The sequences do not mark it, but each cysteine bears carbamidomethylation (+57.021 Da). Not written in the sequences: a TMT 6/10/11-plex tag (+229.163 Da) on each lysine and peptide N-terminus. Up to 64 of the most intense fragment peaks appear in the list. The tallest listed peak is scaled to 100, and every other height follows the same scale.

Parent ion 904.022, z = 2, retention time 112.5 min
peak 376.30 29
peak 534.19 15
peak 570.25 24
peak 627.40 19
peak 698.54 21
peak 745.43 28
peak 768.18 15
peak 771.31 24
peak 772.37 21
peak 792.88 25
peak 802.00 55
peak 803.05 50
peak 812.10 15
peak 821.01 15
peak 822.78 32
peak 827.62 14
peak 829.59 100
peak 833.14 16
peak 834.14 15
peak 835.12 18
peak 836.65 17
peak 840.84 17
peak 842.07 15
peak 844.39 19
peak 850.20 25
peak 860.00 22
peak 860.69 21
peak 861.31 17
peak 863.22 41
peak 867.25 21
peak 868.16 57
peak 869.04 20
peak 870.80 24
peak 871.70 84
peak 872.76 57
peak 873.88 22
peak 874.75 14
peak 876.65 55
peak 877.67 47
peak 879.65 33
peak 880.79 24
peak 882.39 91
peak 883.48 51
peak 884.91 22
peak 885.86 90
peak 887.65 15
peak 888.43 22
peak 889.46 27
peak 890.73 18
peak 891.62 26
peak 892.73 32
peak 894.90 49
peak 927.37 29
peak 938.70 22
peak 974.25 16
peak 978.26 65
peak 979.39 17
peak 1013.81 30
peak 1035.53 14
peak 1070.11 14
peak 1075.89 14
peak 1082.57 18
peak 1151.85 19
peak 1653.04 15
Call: IFSGTGADPVVSAK
P(correct): 0.40
Other candidates: QKGFREQQATR (0.05)
More than one peptide fits the precursor and some of the fragments.
Labelled peaks for the leading candidate:
m/z 376.30: y1
m/z 534.19: y3
m/z 829.59: y6
m/z 894.90: prec-H2O++

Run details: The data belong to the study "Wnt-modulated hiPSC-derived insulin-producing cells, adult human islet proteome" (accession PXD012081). The sample comes from Homo sapiens. Conditions of this sample: run type: fraction series; material: hiPSC-derived pancreatic endocrine cells and adult pancreatic islets (mixed in TMT pool); extract: basic pH reversed-phase peptide fraction. Peptides were generated by digestion with trypsin. The measurements used Orbitrap Fusion as the mass spectrometer and CID for fragmentation. Fragment masses are of low resolution, good to about 0.5 m/z.